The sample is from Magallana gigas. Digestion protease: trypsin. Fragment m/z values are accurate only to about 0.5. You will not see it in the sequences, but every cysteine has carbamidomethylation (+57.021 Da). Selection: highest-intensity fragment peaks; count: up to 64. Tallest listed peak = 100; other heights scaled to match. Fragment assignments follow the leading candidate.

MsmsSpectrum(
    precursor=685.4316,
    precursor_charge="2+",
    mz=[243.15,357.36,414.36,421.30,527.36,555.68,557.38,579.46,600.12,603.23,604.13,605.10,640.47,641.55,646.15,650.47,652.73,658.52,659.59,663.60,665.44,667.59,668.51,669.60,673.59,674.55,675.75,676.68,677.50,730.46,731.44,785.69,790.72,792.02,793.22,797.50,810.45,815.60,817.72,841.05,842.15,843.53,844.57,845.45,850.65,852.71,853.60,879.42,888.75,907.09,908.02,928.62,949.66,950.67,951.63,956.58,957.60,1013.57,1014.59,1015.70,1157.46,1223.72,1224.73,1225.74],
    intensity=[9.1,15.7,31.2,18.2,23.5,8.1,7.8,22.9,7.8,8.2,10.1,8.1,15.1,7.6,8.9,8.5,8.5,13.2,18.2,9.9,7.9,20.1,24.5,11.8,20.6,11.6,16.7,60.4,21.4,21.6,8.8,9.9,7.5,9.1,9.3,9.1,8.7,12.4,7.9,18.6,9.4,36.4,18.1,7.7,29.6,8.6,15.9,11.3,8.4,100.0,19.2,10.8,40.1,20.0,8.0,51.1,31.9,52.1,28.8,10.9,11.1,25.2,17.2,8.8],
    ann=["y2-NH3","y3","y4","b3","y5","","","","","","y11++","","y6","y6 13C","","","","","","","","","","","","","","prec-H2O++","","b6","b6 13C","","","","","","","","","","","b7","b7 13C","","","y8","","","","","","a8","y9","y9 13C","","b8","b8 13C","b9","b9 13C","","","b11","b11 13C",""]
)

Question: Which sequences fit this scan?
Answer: YTRPVIILGPLK 99%